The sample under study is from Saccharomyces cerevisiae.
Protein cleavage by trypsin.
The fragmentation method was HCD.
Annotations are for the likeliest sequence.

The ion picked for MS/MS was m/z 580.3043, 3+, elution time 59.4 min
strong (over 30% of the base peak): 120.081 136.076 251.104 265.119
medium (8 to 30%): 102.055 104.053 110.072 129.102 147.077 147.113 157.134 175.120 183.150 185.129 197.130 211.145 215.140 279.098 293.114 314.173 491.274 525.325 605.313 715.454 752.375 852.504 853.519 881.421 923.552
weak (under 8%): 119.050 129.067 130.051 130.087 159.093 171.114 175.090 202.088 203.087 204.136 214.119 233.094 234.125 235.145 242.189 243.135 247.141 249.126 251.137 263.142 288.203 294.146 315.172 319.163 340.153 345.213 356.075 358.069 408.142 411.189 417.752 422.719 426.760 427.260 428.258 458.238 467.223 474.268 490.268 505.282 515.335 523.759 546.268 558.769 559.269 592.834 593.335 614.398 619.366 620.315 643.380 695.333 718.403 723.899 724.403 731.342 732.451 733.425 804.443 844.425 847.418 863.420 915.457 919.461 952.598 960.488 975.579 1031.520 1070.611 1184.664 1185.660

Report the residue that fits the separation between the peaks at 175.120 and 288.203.
The distance between the peaks is 113.083, which fits the residue mass of leucine or isoleucine (L/I), 113.084.

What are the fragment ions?
y1 +R	175.120
y2 +L	288.203
y4 +NL	515.335
y5 +V	614.398
y6 +T	715.454
y7 +H	852.504
y7^2+	426.760
y8 +A	923.552
y9 +F	1070.611
y10 +N	1184.664
y10^2+	592.834
y12^2+ +YV	723.899
b2 +YE	293.114
y7-18^2+	417.752
a2	265.119
imm. E	102.055
imm. H	110.072
imm. F	120.081
imm. Y	136.076
y7^2+ iso1	427.260
y10^2+ iso1	593.335
y12^2+ iso1	724.403

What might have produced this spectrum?
YEYVNFAHTVNLLR, probability 0.99

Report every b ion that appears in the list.
b2.

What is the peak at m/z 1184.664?
The peak at m/z 1184.664 belongs to y10, i.e. the last 10 residues (NFAHTVNLLR), charge 1+.